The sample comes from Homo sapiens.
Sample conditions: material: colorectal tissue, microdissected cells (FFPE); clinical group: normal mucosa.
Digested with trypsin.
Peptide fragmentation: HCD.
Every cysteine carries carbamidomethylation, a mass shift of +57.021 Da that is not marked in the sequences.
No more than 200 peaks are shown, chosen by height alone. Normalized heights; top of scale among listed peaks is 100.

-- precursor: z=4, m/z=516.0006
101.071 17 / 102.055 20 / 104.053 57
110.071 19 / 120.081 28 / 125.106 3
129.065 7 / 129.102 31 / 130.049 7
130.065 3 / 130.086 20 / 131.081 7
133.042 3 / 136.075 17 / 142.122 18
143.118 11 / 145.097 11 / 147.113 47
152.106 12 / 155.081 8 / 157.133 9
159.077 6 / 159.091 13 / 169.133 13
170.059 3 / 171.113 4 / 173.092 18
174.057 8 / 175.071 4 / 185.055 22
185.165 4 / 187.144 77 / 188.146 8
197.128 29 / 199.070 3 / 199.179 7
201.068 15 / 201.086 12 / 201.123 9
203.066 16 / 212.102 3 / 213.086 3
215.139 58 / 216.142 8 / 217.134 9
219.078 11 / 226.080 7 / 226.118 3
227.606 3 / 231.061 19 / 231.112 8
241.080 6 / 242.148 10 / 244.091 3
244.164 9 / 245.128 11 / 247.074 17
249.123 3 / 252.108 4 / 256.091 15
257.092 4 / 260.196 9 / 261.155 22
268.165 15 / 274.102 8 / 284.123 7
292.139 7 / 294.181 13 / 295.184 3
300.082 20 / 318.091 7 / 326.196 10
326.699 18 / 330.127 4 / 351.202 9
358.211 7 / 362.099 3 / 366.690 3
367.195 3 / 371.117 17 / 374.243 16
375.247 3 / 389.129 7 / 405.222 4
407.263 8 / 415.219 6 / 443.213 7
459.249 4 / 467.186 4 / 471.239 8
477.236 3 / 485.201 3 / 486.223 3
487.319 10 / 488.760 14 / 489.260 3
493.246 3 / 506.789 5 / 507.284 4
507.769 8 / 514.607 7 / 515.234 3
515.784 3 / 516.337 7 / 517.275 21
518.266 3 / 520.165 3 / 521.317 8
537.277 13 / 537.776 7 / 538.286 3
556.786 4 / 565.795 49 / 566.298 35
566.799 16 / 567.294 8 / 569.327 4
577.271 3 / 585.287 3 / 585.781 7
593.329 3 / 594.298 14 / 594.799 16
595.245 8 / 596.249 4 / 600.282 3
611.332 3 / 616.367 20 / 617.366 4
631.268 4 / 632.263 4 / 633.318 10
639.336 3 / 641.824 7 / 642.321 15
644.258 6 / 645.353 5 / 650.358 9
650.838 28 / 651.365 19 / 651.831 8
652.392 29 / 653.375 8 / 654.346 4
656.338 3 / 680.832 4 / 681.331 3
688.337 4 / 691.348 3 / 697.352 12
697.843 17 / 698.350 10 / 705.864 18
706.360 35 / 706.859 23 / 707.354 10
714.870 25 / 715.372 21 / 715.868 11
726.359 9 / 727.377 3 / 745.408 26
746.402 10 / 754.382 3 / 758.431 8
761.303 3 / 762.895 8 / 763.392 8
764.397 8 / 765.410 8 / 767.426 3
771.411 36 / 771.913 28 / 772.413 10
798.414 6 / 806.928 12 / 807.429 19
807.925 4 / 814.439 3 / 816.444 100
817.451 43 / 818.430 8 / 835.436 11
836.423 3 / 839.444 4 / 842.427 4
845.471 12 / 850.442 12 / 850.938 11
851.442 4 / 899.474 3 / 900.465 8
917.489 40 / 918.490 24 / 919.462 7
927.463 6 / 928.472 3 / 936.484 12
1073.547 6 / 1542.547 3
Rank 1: MDDSALQLNHTANEFARK
Probability correct: 99%
Other candidates: n/a
Modified residues: none
Theoretical neutral mass: 2059.9745 Da
Error: -0.6 ppm
Cleavages seen: 13 of 17
Observed mass: 2059.973 Da
Order taken from the database: M1-D2, A12-N13, F15-R17
Labelled peaks: 147.113 = y_1 | 521.317 = y_4 | 650.358 = y_5 | 835.436 = y_7 | 936.484 = y_8 | 1073.547 = y_9 | 537.277 = y_9 2+ | 594.298 = y_10 2+ | 650.838 = y_11 2+ | 714.870 = y_12 2+ | 771.411 = y_13 2+ | 806.928 = y_14 2+ | 850.442 = y_15 2+ | 247.074 = b_2 | 362.099 = b_3 | 520.165 = b_5 | 761.303 = b_7 | 129.102 = y_1-H2O | 130.086 = y_1-NH3 | 919.462 = y_8-NH3 | 585.287 = y_10-H2O 2+ | 585.781 = y_10-NH3 2+ | 641.824 = y_11-H2O 2+ | 642.321 = y_11-NH3 2+ | 705.864 = y_12-H2O 2+ | 706.360 = y_12-NH3 2+ | 762.895 = y_13-NH3 2+ | 798.414 = y_14-NH3 2+ | 219.078 = a_2 | 256.091 = int(DSA-H2O) | 274.102 = int(DSA) | 300.082 = int(DDS-H2O) | 318.091 = int(DDS) | 389.129 = int(DDSA) | 493.246 = int(QLNH) | 101.071 = imm(Q) | 102.055 = imm(E) | 104.053 = imm(M) | 110.071 = imm(H) | 120.081 = imm(F) | 257.092 = int(DSA-H2O) iso1 | 537.776 = y_9 2+ iso1 | 594.799 = y_10 2+ iso1 | 706.859 = y_12-NH3 2+ iso1 | 707.354 = y_12-NH3 2+ iso2 | 715.372 = y_12 2+ iso1 | 715.868 = y_12 2+ iso2 | 763.392 = y_13-NH3 2+ iso1 | 771.913 = y_13 2+ iso1 | 772.413 = y_13 2+ iso2 | 807.429 = y_14 2+ iso1 | 807.925 = y_14 2+ iso2 | 850.938 = y_15 2+ iso1 | 851.442 = y_15 2+ iso2